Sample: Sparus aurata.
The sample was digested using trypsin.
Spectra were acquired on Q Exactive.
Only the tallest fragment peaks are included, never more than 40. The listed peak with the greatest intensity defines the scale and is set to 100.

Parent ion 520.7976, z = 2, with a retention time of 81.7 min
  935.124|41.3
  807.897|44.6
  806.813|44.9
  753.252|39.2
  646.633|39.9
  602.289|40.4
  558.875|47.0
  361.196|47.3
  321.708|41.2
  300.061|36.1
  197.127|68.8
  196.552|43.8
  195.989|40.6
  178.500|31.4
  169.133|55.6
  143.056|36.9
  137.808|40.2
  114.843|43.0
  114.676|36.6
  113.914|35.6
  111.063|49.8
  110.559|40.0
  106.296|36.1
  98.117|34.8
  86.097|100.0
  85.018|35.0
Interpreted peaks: 361.196 (y2); 197.127 (b2); 169.133 (a2)
Interpretation: VPVAVVDWR
Confidence: fairly confident
Elemental formula: C49H77N13O12
Calculated monoisotopic mass: 1039.5815 Da
Share of listed intensity explained: 15%
Backbone bonds with an ion: 2 of 8
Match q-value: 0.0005
Neutral mass: 1039.581 Da
Order not fixed by the main ion series: V1-P2, V3-D7, W8-R9